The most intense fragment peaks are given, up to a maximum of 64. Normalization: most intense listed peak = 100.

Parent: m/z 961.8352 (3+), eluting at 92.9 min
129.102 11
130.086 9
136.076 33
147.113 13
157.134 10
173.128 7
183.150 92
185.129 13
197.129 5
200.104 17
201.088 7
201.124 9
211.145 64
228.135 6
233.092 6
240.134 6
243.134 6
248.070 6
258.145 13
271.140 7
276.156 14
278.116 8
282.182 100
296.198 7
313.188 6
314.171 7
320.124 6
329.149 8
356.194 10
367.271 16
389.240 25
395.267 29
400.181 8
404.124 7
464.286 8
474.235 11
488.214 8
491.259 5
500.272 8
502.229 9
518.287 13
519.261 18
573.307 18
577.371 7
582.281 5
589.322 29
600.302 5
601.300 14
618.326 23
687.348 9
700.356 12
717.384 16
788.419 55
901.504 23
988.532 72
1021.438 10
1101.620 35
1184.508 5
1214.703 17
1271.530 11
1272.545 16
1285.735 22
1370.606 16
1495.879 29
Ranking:
1. AGLNYVSC(cam)SSYSVPIALLSIAQAELEK [0.99]
Modifications: carbamidomethylation on C8 | Monoisotopic mass: 2882.4736 Da | Error: +3.5 ppm | Matched intensity: 88% | Bonds covered: 16 of 26 | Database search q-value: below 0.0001
Fragment assignments: y1 at 147.113, y2 at 276.156, y3 at 389.240, y4 at 518.287, y5 at 589.322, y6 at 717.384, y7 at 788.419, y8 at 901.504, y9 at 988.532, y10 at 1101.620, y11 at 1214.703, y12 at 1285.735, y14 at 1495.879, b4 at 356.194, b5 at 519.261, b6 at 618.326, y1-H2O at 129.102, y1-NH3 at 130.086, y2-H2O at 258.145, y4-H2O at 500.272, y6-NH3 at 700.356, b5-NH3 at 502.229, b6-NH3 at 601.300, b7-H2O at 687.348, b10-H2O at 1021.438, b11-H2O at 1184.508, b12-H2O at 1271.530, b13-H2O at 1370.606, a5 at 491.259, internal-IA-CO at 157.134, internal-LS-CO at 173.128, internal-PI-CO at 183.150, internal-IA at 185.129, internal-VP at 197.129, internal-AQ at 200.104, internal-AE at 201.088, internal-LS at 201.124, internal-PI at 211.145, internal-LN at 228.135, internal-EL at 243.134, internal-SC(cam) at 248.070, internal-AQA at 271.140, internal-NY at 278.116, internal-PIA at 282.182, internal-IAQ at 313.188, internal-AEL at 314.171, internal-QAE at 329.149, internal-PIAL at 395.267, immonium Y at 136.076

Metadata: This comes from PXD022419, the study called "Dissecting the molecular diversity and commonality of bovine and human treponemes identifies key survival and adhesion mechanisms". The sample: material: cell pellet. The sample was digested using trypsin. Data acquired on Q Exactive.